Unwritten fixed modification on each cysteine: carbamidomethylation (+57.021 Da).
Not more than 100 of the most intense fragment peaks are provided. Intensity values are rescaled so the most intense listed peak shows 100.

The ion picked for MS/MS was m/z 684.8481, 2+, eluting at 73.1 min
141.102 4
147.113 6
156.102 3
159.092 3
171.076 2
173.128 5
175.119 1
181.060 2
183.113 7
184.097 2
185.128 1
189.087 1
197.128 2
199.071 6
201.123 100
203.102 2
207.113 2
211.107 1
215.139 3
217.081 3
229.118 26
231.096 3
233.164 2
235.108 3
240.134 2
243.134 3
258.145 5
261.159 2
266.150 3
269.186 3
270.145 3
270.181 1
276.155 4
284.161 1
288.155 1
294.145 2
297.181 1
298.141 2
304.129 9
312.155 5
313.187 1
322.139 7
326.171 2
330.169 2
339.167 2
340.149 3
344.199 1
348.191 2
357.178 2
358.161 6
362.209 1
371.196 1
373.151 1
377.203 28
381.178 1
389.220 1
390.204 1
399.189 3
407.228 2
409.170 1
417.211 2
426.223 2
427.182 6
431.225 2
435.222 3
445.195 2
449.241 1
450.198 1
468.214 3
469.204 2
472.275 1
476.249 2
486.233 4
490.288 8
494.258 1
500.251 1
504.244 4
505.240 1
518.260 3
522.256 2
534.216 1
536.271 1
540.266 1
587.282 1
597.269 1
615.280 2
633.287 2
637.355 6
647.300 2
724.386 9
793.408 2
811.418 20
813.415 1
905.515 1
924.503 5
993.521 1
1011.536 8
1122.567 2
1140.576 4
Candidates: {"DLESLSSFITEK": "99%"}
Formula: C60H97N13O23; Calculated monoisotopic mass: 1367.6820 Da; Mass error: -0.3 ppm; Matched intensity: 75%; Backbone bonds with an ion: 10 of 11; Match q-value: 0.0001; Source protein: protein disulfide-isomerase (MMYC01_203543, A0A175WBI8); Protein positions: 117-128; Organism: Madurella mycetomatis; Order taken from the database: D1-L2
Annotated peaks: 147.113 -> y1 | 189.087 -> internal ES-28 | 197.128 -> internal IT-18 | 199.071 -> internal ES-18 | 201.123 -> a2 | 203.102 -> internal TE-28 | 207.113 -> internal SF-28 | 211.107 -> b2-18 | 215.139 -> internal IT | 217.081 -> internal ES | 229.118 -> b2 | 231.096 -> internal TE | 233.164 -> internal FI-28 | 235.108 -> internal SF | 243.134 -> internal LE | 258.145 -> y2-18 | 261.159 -> internal FI | 270.145 -> internal SLS-18 | 276.155 -> y2 | 288.155 -> internal SLS | 304.129 -> internal SSF-18 | 322.139 -> internal SSF | 330.169 -> a3 | 340.149 -> b3-18 | 344.199 -> internal FIT-18 | 348.191 -> internal SFI | 358.161 -> b3 | 362.209 -> internal FIT | 377.203 -> y3 | 427.182 -> b4-18 | 435.222 -> internal LSSF | 445.195 -> b4 | 449.241 -> internal SFIT | 472.275 -> y4-18 | 490.288 -> y4 | 540.266 -> b5-18 | 637.355 -> y5 | 724.386 -> y6 | 793.408 -> y7-18 | 811.418 -> y7 | 924.503 -> y8 | 993.521 -> y9-18 | 1011.536 -> y9 | 1122.567 -> y10-18 | 1140.576 -> y10

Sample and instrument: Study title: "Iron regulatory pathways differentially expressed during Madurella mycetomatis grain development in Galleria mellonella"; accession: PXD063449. The sample is from Madurella mycetomatis. Experimental condition: strain: MM55; material: mycelia; treatment: iron limitation; time: 7 days; medium: iron-deplete yeast nitrogen base with glucose and glutamine, pH 6.5; extract: SDS lysate, FASP tryptic digest. Cleavage enzyme: trypsin. For these measurements the instrument was Q Exactive and fragmentation was done by HCD.